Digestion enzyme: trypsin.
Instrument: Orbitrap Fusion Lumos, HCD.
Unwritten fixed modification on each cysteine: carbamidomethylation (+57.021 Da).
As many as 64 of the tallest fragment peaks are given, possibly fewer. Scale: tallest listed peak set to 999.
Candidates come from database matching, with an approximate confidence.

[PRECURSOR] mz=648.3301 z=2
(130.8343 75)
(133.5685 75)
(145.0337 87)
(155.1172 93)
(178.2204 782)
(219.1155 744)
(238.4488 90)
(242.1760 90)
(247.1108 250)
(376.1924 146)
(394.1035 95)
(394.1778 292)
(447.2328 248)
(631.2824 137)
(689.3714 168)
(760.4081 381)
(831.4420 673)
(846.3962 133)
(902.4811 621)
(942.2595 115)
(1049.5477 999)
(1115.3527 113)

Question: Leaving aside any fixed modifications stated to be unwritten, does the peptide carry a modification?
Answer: Affirmative: oxidation on M1 and a diglycine remnant of ubiquitin on K7.

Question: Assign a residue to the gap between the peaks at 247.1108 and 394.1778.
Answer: A residue mass of 147.0684, that of phenylalanine (F), matches the observed gap of 147.0670.

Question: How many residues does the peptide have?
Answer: A total of 11 residues.

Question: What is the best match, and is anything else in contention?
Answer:
  M[Oxidation]VFAAAK[GG]ASNR 0.99

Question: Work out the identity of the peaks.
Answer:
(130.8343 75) ?
(133.5685 75) ?
(145.0337 87) ?
(155.1172 93) ?
(178.2204 782) ?
(219.1155 744) a2
(238.4488 90) ?
(242.1760 90) ?
(247.1108 250) b2
(376.1924 146) y3
(394.1035 95) ?
(394.1778 292) b3
(447.2328 248) y4
(631.2824 137) ?
(689.3714 168) y5
(760.4081 381) y6
(831.4420 673) y7
(846.3962 133) ?
(902.4811 621) y8
(942.2595 115) ?
(1049.5477 999) y9
(1115.3527 113) ?

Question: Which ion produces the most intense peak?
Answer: m/z 1049.5477 is identified as y9, representing the last 9 residues (FAAAKASNR), charge 1+.

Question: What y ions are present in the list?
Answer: y3, y4, y5, y6, y7, y8 and y9.

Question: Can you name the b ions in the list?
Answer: b2 and b3.

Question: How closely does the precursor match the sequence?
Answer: The calculated value is m/z 648.3299, and the resulting error is +0.3 ppm.